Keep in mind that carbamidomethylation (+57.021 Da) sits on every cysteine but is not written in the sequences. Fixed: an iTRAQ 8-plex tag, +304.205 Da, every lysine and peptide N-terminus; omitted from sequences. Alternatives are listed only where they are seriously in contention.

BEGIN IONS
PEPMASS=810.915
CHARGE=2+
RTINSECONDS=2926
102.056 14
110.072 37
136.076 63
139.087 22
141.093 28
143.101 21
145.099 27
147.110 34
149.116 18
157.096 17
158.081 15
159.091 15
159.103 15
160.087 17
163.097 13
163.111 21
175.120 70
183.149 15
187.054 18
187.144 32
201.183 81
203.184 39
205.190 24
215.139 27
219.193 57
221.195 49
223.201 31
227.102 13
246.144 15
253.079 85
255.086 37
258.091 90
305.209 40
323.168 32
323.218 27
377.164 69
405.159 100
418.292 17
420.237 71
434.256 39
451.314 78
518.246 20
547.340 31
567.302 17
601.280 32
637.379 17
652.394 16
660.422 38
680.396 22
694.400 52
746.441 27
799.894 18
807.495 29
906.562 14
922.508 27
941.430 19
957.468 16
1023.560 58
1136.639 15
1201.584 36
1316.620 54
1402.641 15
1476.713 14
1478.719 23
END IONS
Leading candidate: DFIMQQTMFR
Certainty: 40%
Lower-ranked matches: none of these 60%
Neutral mass: 1619.815 Da
Interpreted peaks: 175.120 y_1; 941.430 y_7; 1201.584 y_9; 420.237 b_1; 567.302 b_2; 680.396 b_3; 652.394 a_3

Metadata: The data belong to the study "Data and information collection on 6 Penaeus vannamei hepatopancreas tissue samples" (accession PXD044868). Organism: Penaeus vannamei. Sample conditions: material: hepatopancreas; treatment: white spot syndrome virus infection; time: 12 h post infection. Protein digestion was performed with trypsin. Measurements were performed with Q Exactive HF as the instrument.